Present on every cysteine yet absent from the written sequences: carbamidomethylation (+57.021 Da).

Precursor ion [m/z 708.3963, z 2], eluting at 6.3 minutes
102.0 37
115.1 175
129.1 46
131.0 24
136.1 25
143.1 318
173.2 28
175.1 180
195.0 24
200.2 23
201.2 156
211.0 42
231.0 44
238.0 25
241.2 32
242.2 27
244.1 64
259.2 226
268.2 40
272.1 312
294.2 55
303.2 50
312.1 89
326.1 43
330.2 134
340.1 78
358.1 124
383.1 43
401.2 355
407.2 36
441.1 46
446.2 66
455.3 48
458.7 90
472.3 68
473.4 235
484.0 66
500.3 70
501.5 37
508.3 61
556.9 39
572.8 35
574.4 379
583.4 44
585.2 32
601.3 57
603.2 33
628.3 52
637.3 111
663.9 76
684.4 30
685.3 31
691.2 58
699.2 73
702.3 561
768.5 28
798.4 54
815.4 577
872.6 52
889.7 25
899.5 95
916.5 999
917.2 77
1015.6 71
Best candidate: AAEEVTLQTGIKR (very strong)
Chemical formula: C60H106N18O21
Calculated monoisotopic mass: 1414.7780 Da
Mass error: +0.0 ppm
Matched intensity: 70%
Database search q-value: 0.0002
Observed mass: 1414.778 Da
Residues whose order the peaks leave open: G10-I11
Peak assignments:
mz,ion
916.5,y8
815.4,y7
702.3,y6
574.4,y5
401.2,b4
143.1,b2
272.1,b3
473.4,y4
175.1,y1
115.1,a2
637.3,y11(2+)
899.5,y8-17
458.7,y8(2+)
1015.6,y9
500.3,b5
472.3,a5
244.1,a3
508.3,y9(2+)
601.3,b6
798.4,y7-17
303.2,y2
455.3,y4-18
583.4,b6-18
383.1,b4-18
572.8,y10(2+)
684.4,y6-18

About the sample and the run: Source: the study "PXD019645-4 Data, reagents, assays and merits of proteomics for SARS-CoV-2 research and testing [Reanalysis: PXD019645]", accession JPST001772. Protease for the digest: trypsin. MS/MS acquired on Orbitrap Fusion Lumos. MS2 resolution: low (0.5 m/z tolerance).